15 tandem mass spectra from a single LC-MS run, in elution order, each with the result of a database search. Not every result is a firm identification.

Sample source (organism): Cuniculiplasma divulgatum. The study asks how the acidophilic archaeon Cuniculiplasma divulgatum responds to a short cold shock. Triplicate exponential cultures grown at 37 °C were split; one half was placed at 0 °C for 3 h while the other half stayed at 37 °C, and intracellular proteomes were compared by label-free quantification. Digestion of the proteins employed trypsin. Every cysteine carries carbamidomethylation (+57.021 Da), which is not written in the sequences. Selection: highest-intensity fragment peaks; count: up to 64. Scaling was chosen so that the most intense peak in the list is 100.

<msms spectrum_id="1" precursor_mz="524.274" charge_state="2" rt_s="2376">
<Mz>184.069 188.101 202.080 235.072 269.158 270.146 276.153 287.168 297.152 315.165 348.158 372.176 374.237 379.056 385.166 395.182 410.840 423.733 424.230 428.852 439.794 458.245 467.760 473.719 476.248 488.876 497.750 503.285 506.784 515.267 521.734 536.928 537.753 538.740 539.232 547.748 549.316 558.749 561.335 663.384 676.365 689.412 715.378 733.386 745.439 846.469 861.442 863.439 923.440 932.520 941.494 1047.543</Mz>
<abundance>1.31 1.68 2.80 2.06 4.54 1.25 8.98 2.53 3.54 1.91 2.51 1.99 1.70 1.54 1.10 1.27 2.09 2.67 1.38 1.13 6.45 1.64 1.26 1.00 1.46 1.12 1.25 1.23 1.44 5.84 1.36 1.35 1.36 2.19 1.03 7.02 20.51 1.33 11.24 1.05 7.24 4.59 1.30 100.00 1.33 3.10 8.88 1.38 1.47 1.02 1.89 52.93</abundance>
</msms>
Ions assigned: 184.069 is b3-H2O, 202.080 is b3, 297.152 is b4-H2O, 315.165 is b4, 423.733 is y8²⁺, 458.245 is y9-H2O²⁺, 515.267 is precursor-H2O²⁺, 561.335 is y5, 676.365 is y6, 715.378 is y7-H2O, 733.386 is y7, 846.469 is y8, 1047.543 is precursor
Ranking:
1. GGSIGDSVTVR - probable, 90%
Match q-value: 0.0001 | Order not shown by the fragments: G1-S3, S7-R11

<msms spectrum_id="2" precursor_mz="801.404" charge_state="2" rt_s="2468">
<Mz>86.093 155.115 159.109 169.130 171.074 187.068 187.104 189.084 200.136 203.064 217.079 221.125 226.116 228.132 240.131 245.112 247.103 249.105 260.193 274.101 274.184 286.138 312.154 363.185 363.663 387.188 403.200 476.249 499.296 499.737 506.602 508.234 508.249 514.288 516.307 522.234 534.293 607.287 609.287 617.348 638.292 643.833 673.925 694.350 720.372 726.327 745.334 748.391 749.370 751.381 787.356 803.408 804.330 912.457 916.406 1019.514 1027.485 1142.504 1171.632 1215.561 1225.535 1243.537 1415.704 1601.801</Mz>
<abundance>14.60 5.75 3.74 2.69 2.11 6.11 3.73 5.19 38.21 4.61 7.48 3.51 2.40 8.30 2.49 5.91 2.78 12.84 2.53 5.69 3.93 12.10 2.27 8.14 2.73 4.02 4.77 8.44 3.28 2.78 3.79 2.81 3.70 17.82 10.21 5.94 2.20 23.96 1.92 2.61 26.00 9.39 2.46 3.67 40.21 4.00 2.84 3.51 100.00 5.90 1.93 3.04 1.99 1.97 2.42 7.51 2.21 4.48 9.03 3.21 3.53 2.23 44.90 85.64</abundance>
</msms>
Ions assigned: 187.104 is b2, 260.193 is y2, 508.234 is b9²⁺, 643.833 is y11²⁺, 1171.632 is y10, 1415.704 is y12, 1601.801 is precursor
Ranking:
1. VSEDGIEREPETIK - probable, 90%
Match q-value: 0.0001 | Order not shown by the fragments: V1-S2, G5-E9, P10-T12, I13-K14

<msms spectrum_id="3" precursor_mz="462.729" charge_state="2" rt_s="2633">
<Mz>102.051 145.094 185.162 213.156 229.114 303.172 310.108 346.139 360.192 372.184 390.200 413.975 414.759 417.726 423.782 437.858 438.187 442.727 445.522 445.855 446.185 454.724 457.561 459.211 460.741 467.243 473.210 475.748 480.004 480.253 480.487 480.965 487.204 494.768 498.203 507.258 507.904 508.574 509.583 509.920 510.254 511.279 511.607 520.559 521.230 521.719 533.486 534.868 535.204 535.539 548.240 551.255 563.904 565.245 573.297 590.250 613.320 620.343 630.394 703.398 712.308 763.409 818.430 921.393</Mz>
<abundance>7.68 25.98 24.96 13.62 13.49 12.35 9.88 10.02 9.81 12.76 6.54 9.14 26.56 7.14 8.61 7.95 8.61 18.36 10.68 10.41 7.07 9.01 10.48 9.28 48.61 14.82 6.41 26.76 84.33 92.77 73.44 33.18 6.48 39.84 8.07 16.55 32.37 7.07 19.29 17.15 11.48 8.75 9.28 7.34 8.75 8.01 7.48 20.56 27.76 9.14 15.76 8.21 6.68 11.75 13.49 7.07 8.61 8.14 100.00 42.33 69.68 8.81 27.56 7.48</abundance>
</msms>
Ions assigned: 185.162 is a2, 213.156 is b2, 446.185 is y3-H2O, 565.245 is y4, 712.308 is y5
Ranking:
1. VLFTECR - favoured, 65%

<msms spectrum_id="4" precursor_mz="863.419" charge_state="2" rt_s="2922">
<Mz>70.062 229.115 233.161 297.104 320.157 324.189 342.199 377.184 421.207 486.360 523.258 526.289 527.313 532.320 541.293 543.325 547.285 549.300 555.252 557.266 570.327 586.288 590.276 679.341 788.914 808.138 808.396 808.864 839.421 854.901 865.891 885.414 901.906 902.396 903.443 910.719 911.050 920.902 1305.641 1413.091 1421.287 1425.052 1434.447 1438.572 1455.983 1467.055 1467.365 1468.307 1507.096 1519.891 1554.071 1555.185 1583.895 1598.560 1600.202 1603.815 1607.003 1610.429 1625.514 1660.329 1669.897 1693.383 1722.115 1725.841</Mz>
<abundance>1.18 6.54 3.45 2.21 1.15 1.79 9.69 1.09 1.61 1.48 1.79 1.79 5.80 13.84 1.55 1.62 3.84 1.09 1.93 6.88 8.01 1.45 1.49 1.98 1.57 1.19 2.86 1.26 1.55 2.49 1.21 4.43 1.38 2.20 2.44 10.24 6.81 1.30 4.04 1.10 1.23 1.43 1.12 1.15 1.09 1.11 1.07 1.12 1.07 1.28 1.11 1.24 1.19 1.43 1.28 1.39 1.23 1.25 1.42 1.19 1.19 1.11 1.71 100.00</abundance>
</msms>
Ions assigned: 320.157 is b3, 421.207 is b4, 679.341 is y7, 854.901 is precursor-NH3²⁺, 1305.641 is y13, 1725.841 is precursor
Ranking:
1. VYGTPSEEAIGPYAGSK - uncertain, 60%

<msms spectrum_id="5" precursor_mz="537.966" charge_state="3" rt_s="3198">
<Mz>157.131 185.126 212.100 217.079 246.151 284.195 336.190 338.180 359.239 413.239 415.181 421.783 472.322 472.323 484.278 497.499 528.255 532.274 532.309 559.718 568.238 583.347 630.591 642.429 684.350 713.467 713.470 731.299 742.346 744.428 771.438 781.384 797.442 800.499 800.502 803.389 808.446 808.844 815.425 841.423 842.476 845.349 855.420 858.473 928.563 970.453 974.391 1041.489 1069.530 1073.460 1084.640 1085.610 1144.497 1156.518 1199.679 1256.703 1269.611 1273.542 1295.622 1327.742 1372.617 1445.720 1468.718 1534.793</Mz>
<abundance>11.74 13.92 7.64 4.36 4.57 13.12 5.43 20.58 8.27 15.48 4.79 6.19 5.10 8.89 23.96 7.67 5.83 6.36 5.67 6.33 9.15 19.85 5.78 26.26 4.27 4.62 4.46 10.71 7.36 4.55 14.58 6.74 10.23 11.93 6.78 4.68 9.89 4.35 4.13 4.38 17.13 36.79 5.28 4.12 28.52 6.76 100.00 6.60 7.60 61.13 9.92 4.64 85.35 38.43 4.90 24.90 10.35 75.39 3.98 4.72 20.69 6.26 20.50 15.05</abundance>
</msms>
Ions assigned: 246.151 is y2, 338.180 is b5-H2O, 359.239 is y3, 472.323 is y4, 642.429 is y6, 713.467 is y7, 800.499 is y8, 928.563 is y9, 970.453 is b12, 1084.640 is y11, 1199.679 is y12, 1256.703 is y13, 1327.742 is y14
Ranking:
1. VGGAAGDGVQSAGLIIAR - secure, 99%
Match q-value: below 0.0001 | Order not shown by the fragments: V1-A4, G8-V9, G13-L14, A17-R18

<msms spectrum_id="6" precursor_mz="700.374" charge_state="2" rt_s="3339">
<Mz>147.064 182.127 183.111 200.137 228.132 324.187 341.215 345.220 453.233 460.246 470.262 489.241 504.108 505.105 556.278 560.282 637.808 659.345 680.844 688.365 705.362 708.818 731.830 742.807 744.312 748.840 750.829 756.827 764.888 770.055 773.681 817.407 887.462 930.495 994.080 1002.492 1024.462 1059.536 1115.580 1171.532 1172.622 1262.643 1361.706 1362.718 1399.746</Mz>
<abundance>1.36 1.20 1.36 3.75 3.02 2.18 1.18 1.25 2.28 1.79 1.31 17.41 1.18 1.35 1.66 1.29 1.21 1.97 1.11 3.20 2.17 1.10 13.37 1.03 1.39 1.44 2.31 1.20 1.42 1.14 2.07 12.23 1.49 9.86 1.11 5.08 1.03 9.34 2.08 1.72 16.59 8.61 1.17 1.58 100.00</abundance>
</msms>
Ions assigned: 200.137 is a2, 228.132 is b2, 324.187 is b3-NH3, 341.215 is b3, 345.220 is y3, 453.233 is b4-NH3, 460.246 is y4, 470.262 is b4, 688.365 is y6, 817.407 is y7, 930.495 is y8, 1059.536 is y9, 1172.622 is y10, 1399.746 is precursor
Ranking:
1. QVLEIEEVDAVR - secure, 99%
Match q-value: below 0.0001 | Order not shown by the fragments: Q1-V2, E7-V8, A10-R12

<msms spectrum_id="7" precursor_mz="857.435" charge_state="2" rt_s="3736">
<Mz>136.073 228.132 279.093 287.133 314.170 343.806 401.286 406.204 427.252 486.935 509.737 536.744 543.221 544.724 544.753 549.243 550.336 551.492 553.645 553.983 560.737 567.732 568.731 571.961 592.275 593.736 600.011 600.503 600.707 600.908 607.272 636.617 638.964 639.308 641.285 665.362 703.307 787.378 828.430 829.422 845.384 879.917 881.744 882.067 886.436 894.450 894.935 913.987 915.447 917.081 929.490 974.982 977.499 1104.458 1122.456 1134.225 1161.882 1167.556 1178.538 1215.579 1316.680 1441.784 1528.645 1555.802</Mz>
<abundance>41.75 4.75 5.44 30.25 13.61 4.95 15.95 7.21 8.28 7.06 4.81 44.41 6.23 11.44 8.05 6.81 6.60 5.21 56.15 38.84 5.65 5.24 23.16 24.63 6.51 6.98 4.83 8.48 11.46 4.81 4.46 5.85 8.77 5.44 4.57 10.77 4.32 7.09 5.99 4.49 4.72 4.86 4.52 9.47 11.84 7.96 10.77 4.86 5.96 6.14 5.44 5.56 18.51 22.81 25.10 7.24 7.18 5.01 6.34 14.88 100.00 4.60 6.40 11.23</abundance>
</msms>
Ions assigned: 550.336 is y4, 639.308 is b11²⁺, 665.362 is y5, 787.378 is b7, 828.430 is y6, 886.436 is b8, 1555.802 is y12
Ranking:
1. ASEELKEVYDIVYR - probable, 90%
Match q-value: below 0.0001 | Order not shown by the fragments: A1-S2, E3-E7, V12-R14

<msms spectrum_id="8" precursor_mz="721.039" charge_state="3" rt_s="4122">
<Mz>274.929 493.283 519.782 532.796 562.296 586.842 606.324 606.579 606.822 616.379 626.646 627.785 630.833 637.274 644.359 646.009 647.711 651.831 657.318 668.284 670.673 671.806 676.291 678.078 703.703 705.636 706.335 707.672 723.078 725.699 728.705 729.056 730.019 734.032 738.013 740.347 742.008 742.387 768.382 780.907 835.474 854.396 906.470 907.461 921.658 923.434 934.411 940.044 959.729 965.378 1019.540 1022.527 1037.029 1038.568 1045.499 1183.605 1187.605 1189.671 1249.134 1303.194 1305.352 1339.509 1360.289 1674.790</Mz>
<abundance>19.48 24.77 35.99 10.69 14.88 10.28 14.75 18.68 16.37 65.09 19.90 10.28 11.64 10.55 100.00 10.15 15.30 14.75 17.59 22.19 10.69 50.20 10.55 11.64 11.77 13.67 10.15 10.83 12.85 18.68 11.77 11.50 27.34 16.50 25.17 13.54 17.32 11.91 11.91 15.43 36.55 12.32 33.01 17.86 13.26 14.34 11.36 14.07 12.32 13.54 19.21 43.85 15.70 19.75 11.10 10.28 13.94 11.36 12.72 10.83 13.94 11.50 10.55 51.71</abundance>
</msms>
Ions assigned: 493.283 is b4, 519.782 is y9²⁺, 562.296 is b10²⁺, 1022.527 is b9, 1038.568 is y9
Ranking:
1. IHELIDLGMTPQEAIDLPR - uncertain, 60%

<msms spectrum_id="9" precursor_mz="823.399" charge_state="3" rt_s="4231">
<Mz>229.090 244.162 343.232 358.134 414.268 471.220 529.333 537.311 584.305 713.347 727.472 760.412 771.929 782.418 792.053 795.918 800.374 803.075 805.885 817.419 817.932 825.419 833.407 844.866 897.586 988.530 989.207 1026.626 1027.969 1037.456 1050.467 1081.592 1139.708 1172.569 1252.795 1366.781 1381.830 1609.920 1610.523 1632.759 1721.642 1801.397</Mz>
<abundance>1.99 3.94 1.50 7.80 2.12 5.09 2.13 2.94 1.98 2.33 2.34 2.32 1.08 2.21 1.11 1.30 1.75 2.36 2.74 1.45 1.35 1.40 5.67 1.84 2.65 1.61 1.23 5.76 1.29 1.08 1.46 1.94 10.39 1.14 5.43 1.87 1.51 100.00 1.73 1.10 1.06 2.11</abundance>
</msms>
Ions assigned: 414.268 is y4, 760.412 is y14²⁺
Ranking:
1. DAQDDGFTVPIAYEYNAAIPAVK - uncertain, 60%

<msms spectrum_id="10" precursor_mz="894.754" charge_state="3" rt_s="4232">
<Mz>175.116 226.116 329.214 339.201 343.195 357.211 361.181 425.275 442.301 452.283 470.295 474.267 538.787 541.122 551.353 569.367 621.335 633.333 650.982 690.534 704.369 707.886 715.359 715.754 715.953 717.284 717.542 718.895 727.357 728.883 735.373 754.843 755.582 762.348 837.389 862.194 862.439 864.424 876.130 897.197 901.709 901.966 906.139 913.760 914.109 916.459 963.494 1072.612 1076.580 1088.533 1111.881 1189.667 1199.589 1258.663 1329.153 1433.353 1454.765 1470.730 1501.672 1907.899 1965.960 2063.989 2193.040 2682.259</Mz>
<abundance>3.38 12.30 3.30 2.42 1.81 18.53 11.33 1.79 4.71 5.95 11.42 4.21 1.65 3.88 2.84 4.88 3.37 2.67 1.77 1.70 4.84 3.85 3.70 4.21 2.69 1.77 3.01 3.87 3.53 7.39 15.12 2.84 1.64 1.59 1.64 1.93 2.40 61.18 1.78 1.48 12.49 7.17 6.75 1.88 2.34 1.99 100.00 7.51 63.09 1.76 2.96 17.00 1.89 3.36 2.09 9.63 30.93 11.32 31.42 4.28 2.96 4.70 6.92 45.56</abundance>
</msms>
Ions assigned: 175.116 is y1, 837.389 is y16²⁺, 1907.899 is y18, 2063.989 is y20, 2193.040 is y21, 2682.259 is precursor
Ranking:
1. GMTSIEGVFSGGDSTNMTHDLISAVR - uncertain, 60%

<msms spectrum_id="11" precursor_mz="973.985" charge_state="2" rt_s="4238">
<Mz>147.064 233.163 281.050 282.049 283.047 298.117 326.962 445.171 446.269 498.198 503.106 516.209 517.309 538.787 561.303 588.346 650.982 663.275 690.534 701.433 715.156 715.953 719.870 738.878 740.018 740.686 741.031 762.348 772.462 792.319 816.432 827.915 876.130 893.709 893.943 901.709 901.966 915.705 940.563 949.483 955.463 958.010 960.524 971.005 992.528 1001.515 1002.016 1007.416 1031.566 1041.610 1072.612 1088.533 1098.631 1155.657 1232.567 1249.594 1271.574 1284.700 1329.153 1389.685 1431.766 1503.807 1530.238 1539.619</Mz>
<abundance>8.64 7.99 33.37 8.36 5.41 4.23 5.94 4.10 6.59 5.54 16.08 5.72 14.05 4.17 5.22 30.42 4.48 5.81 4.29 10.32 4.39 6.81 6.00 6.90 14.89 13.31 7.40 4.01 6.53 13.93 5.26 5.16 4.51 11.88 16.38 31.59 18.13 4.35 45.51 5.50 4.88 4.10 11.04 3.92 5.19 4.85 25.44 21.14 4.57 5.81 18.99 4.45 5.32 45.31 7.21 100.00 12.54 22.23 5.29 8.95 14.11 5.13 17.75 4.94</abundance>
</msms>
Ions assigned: 298.117 is b2-H2O, 445.171 is b3, 446.269 is y4, 498.198 is b4-H2O, 516.209 is b4, 517.309 is y5, 588.346 is y6, 663.275 is b5, 701.433 is y7, 772.462 is y8, 792.319 is b6, 816.432 is y17²⁺, 940.563 is y10, 1007.416 is b9, 1041.610 is y11, 1098.631 is y12, 1155.657 is y13, 1284.700 is y14, 1431.766 is y15
Ranking:
1. EWEAFEGGTPAALAALSAR - secure, 99%
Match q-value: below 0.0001 | Order not shown by the fragments: E1-W2, P10-A11, L16-R19

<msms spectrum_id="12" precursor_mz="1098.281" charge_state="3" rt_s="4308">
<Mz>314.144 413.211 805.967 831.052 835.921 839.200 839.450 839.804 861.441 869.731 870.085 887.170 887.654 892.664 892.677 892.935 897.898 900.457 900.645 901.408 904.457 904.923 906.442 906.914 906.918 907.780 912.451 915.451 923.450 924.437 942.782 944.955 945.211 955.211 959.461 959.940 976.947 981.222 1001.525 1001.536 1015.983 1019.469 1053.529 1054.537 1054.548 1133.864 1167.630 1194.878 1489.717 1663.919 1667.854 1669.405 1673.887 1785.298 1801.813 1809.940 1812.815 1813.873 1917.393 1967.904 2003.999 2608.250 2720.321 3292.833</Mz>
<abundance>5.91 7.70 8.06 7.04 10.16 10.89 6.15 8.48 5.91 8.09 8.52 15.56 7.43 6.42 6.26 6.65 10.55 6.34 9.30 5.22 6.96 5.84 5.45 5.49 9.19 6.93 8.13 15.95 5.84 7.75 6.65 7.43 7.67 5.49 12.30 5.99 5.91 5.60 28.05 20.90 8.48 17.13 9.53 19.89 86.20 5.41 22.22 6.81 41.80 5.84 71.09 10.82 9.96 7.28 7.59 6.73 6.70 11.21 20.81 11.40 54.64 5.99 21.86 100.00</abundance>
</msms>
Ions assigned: 805.967 is y17²⁺, 904.457 is y10, 1001.525 is y11, 1054.537 is b11-NH3, 3292.833 is precursor
Ranking:
1. IIGIDLGTSNSAAAVVISGKPTIIPSAEGISVGGK - uncertain, 60%

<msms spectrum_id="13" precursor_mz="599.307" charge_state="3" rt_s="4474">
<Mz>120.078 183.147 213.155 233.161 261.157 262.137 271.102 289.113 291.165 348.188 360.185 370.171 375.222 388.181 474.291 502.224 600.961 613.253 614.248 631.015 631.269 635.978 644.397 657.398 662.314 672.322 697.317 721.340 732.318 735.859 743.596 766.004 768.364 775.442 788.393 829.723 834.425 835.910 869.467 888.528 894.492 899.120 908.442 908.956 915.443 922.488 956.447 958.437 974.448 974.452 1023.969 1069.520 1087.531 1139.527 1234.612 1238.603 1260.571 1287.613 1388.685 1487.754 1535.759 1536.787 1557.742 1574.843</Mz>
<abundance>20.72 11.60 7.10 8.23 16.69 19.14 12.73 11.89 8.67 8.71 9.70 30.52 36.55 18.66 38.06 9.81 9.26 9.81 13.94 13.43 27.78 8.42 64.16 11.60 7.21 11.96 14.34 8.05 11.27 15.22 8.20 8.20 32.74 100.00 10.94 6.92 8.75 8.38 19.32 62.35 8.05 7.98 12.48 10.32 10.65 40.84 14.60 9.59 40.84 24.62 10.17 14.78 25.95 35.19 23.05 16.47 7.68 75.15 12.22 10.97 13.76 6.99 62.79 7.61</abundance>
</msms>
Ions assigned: 120.078 is imm F, 233.161 is a2, 261.157 is b2, 291.165 is y3, 348.188 is b3, 657.398 is b6, 697.317 is y6, 768.364 is y7, 1139.527 is y10, 1238.603 is y11, 1487.754 is b13-H2O, 1535.759 is y14
Ranking:
1. FLSPIVEELANEYSGK - probable, 90%
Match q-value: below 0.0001 | Order not shown by the fragments: F1-L2, P4-I5, E7-L9, N11-Y13, S14-K16

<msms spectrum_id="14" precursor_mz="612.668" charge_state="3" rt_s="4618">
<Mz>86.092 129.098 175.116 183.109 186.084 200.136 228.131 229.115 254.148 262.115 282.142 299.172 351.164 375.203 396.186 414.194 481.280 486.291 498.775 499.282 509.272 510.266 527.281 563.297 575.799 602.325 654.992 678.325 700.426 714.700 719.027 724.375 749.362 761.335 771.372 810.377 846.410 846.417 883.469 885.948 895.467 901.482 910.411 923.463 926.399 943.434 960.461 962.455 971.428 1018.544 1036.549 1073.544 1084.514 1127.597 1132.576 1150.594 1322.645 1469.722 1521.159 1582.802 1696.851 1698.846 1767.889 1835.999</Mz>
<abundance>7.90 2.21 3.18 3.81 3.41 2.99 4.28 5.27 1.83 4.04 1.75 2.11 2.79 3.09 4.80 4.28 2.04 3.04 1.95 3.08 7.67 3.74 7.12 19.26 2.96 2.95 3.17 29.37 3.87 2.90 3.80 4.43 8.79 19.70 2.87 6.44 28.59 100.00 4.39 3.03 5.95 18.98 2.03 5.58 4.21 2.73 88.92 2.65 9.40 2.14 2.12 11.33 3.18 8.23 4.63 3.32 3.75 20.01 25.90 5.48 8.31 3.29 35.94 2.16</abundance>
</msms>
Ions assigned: 486.291 is y4, 700.426 is y6, 724.375 is b13²⁺, 910.411 is b8, 1835.999 is precursor
Ranking:
1. KYPAGFMDLITIPELK - probable, 90%
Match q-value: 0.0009 | Order not shown by the fragments: K1-D8, T11-I12, E14-K16

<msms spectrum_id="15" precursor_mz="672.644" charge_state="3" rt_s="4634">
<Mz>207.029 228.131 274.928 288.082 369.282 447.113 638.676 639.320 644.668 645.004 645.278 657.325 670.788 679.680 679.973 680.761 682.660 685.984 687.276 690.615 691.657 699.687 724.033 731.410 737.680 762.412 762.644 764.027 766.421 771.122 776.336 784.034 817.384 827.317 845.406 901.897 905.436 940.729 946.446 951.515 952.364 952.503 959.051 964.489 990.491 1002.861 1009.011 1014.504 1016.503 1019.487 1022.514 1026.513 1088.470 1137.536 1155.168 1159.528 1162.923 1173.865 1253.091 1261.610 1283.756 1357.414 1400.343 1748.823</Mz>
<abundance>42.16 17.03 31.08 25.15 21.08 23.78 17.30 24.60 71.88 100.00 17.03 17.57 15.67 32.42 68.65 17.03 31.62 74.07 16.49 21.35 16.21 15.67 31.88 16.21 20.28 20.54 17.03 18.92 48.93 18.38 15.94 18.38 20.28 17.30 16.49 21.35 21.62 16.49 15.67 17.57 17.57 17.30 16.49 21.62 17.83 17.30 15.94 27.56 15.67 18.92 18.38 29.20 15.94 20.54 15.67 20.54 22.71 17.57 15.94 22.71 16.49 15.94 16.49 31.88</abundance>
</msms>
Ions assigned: 951.515 is y8, 952.364 is b8
Ranking:
1. FSNDTEEEIQFLDGMLK - uncertain, 60%